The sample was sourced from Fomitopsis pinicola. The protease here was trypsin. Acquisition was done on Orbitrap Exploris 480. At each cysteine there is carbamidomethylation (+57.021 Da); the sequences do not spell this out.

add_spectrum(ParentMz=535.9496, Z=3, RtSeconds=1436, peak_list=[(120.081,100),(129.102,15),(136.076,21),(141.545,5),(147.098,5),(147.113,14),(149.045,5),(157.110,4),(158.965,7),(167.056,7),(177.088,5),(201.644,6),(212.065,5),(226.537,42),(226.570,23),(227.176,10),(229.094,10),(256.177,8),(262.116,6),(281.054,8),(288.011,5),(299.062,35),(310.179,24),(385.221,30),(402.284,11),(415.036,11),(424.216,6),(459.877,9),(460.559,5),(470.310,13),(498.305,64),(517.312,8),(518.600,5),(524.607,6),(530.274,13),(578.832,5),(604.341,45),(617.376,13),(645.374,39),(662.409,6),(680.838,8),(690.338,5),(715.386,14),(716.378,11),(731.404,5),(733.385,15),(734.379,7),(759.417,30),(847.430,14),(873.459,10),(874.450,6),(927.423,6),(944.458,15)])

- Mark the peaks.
  y1 at 147.113 | y3 at 402.284 | y3++ at 201.644 | y4 at 517.312 | y5 at 604.341 | y6 at 733.385 | y7 at 847.430 | y7++ at 424.216 | b2 at 256.177 | b3 at 385.221 | b4 at 498.305 | b5 at 645.374 | b6 at 759.417 | b7 at 873.459 | b11++ at 680.838 | y1-H2O at 129.102 | b2-NH3++ at 120.081 | a4 at 470.310 | a5 at 617.376 | precursor-NH3+++ at 530.274 | NN internal at 229.094

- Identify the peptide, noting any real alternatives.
  RVELFNNESDRVK
ID confidence: 99%

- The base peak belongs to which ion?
  For m/z 120.081, the assignment is b2-NH3++: the first 2 residues (RV), charge 2+ after loss of ammonia.